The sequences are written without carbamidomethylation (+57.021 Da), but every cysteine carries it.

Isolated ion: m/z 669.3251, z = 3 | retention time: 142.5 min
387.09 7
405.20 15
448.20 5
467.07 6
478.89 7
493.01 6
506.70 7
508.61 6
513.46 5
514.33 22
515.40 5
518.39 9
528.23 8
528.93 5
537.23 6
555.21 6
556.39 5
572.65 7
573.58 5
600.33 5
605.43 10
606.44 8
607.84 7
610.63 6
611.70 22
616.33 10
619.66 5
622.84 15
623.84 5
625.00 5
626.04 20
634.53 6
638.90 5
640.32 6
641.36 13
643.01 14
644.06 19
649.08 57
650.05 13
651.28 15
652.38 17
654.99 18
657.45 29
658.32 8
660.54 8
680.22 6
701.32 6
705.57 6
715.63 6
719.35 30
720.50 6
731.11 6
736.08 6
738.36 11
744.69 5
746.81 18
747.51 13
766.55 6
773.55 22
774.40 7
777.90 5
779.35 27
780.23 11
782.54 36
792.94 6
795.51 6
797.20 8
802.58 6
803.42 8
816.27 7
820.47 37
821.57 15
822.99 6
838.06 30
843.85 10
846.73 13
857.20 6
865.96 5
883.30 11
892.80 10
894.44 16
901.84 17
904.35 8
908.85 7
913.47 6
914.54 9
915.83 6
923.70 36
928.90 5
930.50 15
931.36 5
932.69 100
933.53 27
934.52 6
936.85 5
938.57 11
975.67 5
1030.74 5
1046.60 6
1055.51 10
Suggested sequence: [Carbamyl]-VGDQAPDFTVLTNSLEEK
Confidence: favoured, 70%
Close rivals: none of these (outside chance, 30%)
Explained peaks: [(405.20, "y3"), (518.39, "y4"), (605.43, "y5"), (719.35, "y6"), (820.47, "y7"), (933.53, "y8"), (782.54, "y14 2+"), (846.73, "y15 2+"), (932.69, "y17 2+"), (514.33, "b5"), (930.50, "b17 2+"), (923.70, "y17-H2O 2+"), (1055.51, "b10-H2O"), (515.40, "b5 M+1"), (720.50, "y6 M+1"), (821.57, "y7 M+1"), (934.52, "y8 M+1")]

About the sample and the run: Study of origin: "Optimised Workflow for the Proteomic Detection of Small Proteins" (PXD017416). The sample originates from Bacillus subtilis subsp. subtilis str. 168. Recorded for this sample: strain: 168 trp+; material: cells; extract: Lys-C digest; method: LTQ Orbitrap Elite, CID. Fragmentation by CID. Expect fragment mass errors of up to 0.5 m/z.